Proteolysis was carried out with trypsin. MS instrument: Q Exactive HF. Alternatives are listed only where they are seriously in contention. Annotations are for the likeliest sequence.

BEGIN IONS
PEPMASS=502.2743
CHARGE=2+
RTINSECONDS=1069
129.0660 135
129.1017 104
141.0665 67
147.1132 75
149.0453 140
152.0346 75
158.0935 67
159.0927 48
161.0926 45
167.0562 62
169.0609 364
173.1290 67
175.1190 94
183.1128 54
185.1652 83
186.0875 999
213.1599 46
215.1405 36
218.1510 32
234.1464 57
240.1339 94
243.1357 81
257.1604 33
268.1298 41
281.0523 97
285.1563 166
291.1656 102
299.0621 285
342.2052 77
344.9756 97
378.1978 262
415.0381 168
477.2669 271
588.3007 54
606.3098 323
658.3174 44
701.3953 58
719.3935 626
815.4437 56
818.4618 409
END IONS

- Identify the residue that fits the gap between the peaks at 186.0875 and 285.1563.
  Measured gap 99.0688 versus residue mass 99.0684: a match to valine (V).

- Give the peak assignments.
  y1 +K 147.1132, y2 +S 234.1464, y3 +G 291.1656, y4 +S 378.1978, y5 +V 477.2669, y6 +E 606.3098, y7 +L 719.3935, y8 +V 818.4618, b2 +GQ 186.0875, b3 +V 285.1563, y1-H2O 129.1017, y6-H2O 588.3007, b2-NH3 169.0609, b3-NH3 268.1298, a2 158.0935, a3 257.1604, int VL-CO 185.1652, int VL 213.1599, int LE-CO 215.1405, int LE 243.1357, int VLE 342.2052

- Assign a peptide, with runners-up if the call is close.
  #1 GQVLEVSGSK, firm, 99%

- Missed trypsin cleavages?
  It has none.